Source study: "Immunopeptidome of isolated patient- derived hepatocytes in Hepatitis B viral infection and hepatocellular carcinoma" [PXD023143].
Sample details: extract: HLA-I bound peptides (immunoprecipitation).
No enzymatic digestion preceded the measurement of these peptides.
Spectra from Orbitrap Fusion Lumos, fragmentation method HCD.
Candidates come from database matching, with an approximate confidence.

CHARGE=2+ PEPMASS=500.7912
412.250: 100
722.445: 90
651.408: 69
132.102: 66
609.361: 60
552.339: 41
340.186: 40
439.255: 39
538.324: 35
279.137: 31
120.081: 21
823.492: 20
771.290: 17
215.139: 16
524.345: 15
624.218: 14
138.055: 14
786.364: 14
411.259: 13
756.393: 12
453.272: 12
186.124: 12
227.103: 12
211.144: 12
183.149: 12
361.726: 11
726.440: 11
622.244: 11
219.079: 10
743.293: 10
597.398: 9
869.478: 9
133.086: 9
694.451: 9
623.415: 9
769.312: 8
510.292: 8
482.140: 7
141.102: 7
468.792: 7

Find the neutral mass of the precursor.
999.568 Da = 2 × (m/z − 1.00728).

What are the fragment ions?
132.102 y(1)+ | 279.137 y(2)+ | 211.144 b(2)+ | 340.186 b(3)+ | 453.272 b(4)+ | 552.339 b(5)+ | 651.408 b(6)+ | 722.445 b(7)+ | 869.478 b(8)+ | 215.139 y(2)-CH4SO+ | 597.398 y(6)-CH4SO+ | 726.440 y(7)-CH4SO+ | 823.492 y(8)-CH4SO+ | 183.149 a(2)+ | 524.345 a(5)+ | 623.415 a(6)+ | 694.451 a(7)+ | 468.792 precursor-CH4SO++ | 219.079 int. AM(+15.99) | 227.103 int. PE | 439.255 int. PELV | 538.324 int. PELVV | 609.361 int. PELVVA

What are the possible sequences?
#1 IPELVVAM(+15.99)L, 0.99

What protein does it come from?
Acetyl-coenzyme A synthetase, cytoplasmic (ACSS2, Q9NR19), residues 170 to 178.

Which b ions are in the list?
b2, b3, b4, b5, b6, b7 and b8.